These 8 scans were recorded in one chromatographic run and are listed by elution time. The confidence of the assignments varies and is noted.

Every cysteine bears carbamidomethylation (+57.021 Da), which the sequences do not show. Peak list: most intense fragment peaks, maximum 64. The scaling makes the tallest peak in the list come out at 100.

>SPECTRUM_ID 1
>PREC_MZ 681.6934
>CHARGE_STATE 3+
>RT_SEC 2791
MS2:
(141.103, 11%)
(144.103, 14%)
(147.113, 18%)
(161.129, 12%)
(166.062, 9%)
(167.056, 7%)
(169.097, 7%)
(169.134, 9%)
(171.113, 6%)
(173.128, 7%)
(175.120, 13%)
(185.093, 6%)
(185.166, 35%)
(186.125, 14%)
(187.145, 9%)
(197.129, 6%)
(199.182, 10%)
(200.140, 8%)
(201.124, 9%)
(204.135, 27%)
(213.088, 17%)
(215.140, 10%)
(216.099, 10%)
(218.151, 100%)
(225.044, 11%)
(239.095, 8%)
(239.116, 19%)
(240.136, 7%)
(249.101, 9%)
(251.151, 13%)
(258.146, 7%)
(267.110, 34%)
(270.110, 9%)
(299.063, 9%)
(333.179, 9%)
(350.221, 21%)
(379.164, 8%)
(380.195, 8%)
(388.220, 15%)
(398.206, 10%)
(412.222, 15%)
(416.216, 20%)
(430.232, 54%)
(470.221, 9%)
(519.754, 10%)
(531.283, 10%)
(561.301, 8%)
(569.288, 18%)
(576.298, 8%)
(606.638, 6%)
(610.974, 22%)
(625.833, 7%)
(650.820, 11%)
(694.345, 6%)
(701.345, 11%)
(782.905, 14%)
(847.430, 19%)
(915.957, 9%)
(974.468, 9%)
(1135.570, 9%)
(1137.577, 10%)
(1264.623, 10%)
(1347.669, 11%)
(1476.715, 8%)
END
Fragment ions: nothing assigned
Putative IDs: no confident match

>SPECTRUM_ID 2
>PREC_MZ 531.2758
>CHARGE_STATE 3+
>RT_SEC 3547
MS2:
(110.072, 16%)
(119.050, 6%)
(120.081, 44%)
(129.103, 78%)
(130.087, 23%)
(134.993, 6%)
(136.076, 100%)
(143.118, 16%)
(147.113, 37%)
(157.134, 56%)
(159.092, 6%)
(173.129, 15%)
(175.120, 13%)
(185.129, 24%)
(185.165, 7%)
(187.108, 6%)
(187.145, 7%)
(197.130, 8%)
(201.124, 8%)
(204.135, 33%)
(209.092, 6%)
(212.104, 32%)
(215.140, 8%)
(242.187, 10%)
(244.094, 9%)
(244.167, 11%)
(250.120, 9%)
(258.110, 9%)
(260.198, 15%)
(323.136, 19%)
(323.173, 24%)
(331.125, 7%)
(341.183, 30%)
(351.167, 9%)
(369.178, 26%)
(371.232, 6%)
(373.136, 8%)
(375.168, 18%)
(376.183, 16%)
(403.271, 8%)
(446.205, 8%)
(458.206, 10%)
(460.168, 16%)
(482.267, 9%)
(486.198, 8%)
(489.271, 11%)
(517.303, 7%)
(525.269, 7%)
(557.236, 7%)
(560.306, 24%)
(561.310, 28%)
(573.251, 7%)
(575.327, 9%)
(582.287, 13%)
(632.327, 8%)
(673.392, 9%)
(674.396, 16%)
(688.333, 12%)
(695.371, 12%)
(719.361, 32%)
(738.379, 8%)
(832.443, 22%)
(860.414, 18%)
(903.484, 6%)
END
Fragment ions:
147.113 → y1
260.198 → y2
517.303 → y4
632.327 → y5
719.361 → y6
832.443 → y7
903.484 → y8
185.129 → b2
525.269 → b5
688.333 → b6
129.103 → y1-H2O
130.087 → y1-NH3
242.187 → y2-H2O
371.232 → y3-H2O
582.287 → y10-NH3^2
157.134 → a2
331.125 → internal SDQ
373.136 → internal DQE
375.168 → internal PNY
446.205 → internal PNYA
460.168 → internal SDQE
136.076 → Imm-Y
Putative IDs: {"AIEPNYALSDQEIK selected as M+1": "99%"}
PTMs: none; Molecular formula: C70H111N17O25; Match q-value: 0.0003

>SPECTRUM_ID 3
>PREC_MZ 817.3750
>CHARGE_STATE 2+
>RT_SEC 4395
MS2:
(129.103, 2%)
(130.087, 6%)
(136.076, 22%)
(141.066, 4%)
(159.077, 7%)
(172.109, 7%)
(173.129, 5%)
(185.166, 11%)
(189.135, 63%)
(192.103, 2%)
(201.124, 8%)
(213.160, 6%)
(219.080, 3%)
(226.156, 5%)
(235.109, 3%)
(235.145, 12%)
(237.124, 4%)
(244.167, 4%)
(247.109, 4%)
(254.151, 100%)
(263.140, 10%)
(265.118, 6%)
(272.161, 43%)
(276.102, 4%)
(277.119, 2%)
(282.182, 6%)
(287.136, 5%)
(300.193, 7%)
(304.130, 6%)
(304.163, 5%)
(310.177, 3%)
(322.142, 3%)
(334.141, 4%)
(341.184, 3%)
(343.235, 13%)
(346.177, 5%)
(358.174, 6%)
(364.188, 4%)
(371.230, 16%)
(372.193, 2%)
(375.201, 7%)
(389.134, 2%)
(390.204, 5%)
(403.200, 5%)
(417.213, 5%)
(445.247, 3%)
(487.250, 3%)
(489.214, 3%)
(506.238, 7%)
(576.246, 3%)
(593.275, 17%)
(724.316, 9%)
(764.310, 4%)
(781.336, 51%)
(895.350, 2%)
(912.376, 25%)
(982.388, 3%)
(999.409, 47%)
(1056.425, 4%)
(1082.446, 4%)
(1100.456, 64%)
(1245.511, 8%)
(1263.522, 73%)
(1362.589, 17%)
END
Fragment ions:
189.135 → y1
304.163 → y2
375.201 → y3
506.238 → y4
593.275 → y5
724.316 → y6
781.336 → y7
912.376 → y8
999.409 → y9
1100.456 → y10
1263.522 → y11
1362.589 → y12
159.077 → b2
272.161 → b3
371.230 → b4
172.109 → y1-NH3
287.136 → y2-NH3
358.174 → y3-NH3
489.214 → y4-NH3
576.246 → y5-NH3
764.310 → y7-NH3
895.350 → y8-NH3
982.388 → y9-NH3
1082.446 → y10-H2O
1245.511 → y11-H2O
141.066 → b2-H2O
254.151 → b3-H2O
244.167 → a3
343.235 → a4
173.129 → internal SI-CO
185.166 → internal IV-CO
201.124 → internal SI
213.160 → internal IV
219.080 → internal SM
235.145 → internal VY-CO
237.124 → internal YT-CO
247.109 → internal YT-H2O
263.140 → internal VY
265.118 → internal YT
276.102 → internal SMG
282.182 → internal SIV-H2O
300.193 → internal SIV
346.177 → internal VYT-H2O
364.188 → internal VYT
136.076 → Imm-Y
Putative IDs: {"ASIVYTSMGMSMADR(me)": "90%"}
PTMs: methylation on R15; Molecular formula: C67H112N18O23S3; Mass error: +2.7 ppm; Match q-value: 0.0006

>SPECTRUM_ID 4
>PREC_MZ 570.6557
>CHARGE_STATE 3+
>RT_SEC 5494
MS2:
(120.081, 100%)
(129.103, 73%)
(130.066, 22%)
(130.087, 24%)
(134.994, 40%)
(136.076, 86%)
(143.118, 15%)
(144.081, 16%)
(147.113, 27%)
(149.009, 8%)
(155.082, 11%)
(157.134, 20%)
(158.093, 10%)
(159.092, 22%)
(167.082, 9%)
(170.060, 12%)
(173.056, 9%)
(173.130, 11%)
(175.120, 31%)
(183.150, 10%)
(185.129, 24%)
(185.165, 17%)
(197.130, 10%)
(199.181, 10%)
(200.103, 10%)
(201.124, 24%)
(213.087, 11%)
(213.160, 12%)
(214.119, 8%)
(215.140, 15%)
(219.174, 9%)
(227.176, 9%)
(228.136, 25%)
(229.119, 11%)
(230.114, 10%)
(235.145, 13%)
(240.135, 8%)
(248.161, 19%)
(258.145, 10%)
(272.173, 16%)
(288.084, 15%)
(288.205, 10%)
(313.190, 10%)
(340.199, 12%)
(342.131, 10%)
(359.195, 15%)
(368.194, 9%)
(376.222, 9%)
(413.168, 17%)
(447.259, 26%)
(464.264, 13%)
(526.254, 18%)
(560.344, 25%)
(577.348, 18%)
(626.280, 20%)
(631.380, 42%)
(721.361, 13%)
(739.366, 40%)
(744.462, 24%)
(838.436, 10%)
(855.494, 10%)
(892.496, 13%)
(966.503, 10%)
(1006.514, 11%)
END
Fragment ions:
147.113 → y1
248.161 → y2
376.222 → y3
447.259 → y4
560.344 → y5
631.380 → y6
744.462 → y7
214.119 → b2
626.280 → b6
739.366 → b7
838.436 → b8
129.103 → y1-H2O
130.087 → y1-NH3
359.195 → y3-NH3
855.494 → y8-NH3
721.361 → b7-H2O
313.190 → internal QLA
342.131 → internal PDE
413.168 → internal PDEA
526.254 → internal PDEAL
Putative IDs: {"(fo)-GKPDEALVQLALAQTK": "80%"}

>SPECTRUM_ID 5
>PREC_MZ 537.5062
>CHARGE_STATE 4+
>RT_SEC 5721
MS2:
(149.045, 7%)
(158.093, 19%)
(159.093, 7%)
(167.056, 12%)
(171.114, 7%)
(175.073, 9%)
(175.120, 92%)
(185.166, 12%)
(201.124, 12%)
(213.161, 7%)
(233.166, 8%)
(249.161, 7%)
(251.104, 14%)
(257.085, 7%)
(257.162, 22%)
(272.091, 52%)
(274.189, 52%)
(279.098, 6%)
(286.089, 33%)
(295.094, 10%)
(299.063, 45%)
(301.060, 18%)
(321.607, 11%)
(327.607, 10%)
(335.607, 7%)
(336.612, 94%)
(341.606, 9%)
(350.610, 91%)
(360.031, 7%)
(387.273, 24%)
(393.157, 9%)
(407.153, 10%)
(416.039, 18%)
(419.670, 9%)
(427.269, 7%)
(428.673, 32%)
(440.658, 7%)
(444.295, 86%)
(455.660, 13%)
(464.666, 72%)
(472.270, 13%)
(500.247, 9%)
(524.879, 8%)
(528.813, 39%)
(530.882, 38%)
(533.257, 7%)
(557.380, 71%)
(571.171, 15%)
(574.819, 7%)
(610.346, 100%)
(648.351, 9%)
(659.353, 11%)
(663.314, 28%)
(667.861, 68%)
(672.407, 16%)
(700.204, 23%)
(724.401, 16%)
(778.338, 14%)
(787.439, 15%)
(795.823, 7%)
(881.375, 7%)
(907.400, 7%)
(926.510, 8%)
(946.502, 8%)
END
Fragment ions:
175.120 → y1
274.189 → y2
387.273 → y3
444.295 → y4
557.380 → y5
672.407 → y6
787.439 → y7
472.270 → y8^2
528.813 → y9^2
610.346 → y10^2
667.861 → y11^2
724.401 → y12^2
175.073 → b2
571.171 → b5
795.823 → b13^2
158.093 → y1-NH3
257.162 → y2-NH3
427.269 → y4-NH3
926.510 → y8-NH3
659.353 → y11-NH3^2
171.114 → internal LG
185.166 → internal LV-CO
213.161 → internal LV
251.104 → internal DY-CO
279.098 → internal DY
500.247 → internal LRDD
Putative IDs: {"SSTQEELDYLRDDLGLVR, carrying a calcium ion in place of two protons (+37.947 Da) at an undetermined site": "90%"}

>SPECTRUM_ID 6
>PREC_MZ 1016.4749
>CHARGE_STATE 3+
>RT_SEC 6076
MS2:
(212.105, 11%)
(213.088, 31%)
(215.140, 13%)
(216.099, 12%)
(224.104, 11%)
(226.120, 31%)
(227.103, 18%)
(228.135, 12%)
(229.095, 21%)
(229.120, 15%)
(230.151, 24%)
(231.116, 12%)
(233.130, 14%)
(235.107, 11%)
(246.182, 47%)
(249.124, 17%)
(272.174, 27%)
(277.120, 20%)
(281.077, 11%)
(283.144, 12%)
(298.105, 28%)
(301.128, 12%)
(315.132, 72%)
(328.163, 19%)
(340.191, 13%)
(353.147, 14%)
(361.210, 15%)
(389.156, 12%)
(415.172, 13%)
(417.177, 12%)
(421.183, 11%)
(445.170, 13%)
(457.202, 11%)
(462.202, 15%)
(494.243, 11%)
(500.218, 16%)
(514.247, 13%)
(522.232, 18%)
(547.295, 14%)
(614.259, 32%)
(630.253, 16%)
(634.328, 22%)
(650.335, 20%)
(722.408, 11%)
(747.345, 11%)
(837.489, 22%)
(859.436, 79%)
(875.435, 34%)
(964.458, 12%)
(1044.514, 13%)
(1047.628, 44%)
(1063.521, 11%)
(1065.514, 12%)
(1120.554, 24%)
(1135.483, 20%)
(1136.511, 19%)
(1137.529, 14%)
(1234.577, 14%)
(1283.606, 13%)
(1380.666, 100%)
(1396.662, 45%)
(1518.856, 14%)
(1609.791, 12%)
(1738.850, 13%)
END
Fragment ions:
246.182 → y2
361.210 → y3
547.295 → y4
634.328 → y5
859.436 → y7
1063.521 → y9
1120.554 → y10
1283.606 → y11
1380.666 → y12
1609.791 → y14
1738.850 → y15
315.132 → b3
462.202 → b4
298.105 → b3-NH3
445.170 → b4-NH3
328.163 → internal NNV
415.172 → internal WNN
514.247 → internal WNNV
614.259 → internal PQSWD
Putative IDs: {"GQEFM(ox)WWNNVETKPYGGFPQSWDVK selected as M+1": "35%", "GQEFMW(ox)WNNVETKPYGGFPQSWDVK selected as M+1": "30%", "GQEFMWW(ox)NNVETKPYGGFPQSWDVK selected as M+1": "30%"}
The peaks do not settle the modification site.

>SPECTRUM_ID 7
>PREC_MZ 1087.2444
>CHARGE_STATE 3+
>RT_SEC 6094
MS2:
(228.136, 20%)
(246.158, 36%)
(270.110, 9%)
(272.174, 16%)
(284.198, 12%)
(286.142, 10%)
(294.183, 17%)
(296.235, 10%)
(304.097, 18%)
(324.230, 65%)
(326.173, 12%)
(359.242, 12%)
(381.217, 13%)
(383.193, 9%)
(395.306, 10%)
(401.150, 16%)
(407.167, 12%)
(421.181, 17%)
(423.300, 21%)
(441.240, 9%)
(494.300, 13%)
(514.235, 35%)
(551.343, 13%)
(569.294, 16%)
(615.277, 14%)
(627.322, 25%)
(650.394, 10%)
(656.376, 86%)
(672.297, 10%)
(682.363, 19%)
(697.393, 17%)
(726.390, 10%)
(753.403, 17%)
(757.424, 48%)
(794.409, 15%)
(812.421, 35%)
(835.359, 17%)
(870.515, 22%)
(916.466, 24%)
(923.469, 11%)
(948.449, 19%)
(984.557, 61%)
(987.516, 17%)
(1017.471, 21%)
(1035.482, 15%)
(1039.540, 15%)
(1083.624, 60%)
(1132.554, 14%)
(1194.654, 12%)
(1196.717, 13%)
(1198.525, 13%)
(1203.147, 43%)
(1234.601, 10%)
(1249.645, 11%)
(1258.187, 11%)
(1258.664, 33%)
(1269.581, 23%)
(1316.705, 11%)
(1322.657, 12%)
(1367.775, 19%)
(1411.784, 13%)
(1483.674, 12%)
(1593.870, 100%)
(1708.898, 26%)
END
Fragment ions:
246.158 → y2
359.242 → y3
656.376 → y6
757.424 → y7
870.515 → y8
984.557 → y9
1083.624 → y10
1196.717 → y11
1367.775 → y13
1593.870 → y15
1708.898 → y16
1203.147 → y22^2
1316.705 → y24^2
304.097 → b3
401.150 → b4
514.235 → b5
627.322 → b6
726.390 → b7
1258.664 → y23-NH3^2
228.136 → internal VQ
324.230 → internal PLI
423.300 → internal PLIV
441.240 → internal PLTE
569.294 → internal PLTEQ
697.393 → internal PLTEQK
Putative IDs: {"DGMPLIVQPLTEQKDPEGNIVNLTPAEIAR selected as M+1": "99%"}
PTMs: none; Molecular formula: C142H236N38O47S; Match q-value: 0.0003

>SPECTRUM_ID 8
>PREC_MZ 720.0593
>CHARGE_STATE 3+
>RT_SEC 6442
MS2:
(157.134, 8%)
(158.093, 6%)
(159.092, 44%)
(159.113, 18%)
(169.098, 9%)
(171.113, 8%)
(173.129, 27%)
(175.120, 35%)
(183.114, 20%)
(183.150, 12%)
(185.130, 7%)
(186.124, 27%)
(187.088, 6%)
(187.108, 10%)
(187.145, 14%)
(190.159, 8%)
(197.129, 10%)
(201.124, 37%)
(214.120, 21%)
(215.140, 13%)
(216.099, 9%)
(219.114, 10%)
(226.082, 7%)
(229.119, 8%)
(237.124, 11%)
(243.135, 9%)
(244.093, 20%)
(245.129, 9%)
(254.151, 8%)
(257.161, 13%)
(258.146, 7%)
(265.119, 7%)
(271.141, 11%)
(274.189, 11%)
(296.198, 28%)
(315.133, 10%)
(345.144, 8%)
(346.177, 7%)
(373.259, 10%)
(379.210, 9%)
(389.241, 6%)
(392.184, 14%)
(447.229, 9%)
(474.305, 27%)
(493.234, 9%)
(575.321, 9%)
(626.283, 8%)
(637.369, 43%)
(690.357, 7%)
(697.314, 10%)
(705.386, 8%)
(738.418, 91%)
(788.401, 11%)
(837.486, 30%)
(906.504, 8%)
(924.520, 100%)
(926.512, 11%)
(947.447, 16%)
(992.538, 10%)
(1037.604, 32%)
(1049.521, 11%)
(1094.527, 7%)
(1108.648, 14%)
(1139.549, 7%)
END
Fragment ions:
175.120 → y1
274.189 → y2
373.259 → y3
474.305 → y4
637.369 → y5
738.418 → y6
837.486 → y7
924.520 → y8
1037.604 → y9
1108.648 → y10
201.124 → b2
705.386 → b6
1049.521 → b9
158.093 → y1-NH3
257.161 → y2-NH3
906.504 → y8-H2O
183.114 → b2-H2O
296.198 → b3-H2O
173.129 → a2
157.134 → internal AI-CO
159.113 → internal SV-CO
169.098 → internal SV-H2O
185.130 → internal AI
187.108 → internal SV
187.145 → internal TL-CO
197.129 → internal TL-H2O
215.140 → internal TL
216.099 → internal TN
226.082 → internal NE-H2O
229.119 → internal DL
237.124 → internal TY-CO
244.093 → internal NE
265.119 → internal TY
315.133 → internal NEA
345.144 → internal TNE
392.184 → internal LYD
493.234 → internal TLYD
Putative IDs: {"VTLYDLTNEAISVTYTVVR selected as M+1": "99%"}
PTMs: none; Molecular formula: C97H157N23O32; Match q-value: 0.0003

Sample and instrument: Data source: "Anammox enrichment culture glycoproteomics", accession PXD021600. Species in the dataset: Candidatus Kuenenia stuttgartensis and Candidatus Brocadia sapporoensis. Bead-beating lysis, TCA precipitation, reduction/alkylation, trypsin digestion, HLB desalting, optional ZIC glycopeptide enrichment or in-gel digestion; nanoLC C18 on Q Exactive Plus, DDA top10 (MS2 17K or 140K resolution). Sample conditions: material: enrichment culture biomass. The proteins had been digested by trypsin. For these spectra the fragmentation method was HCD.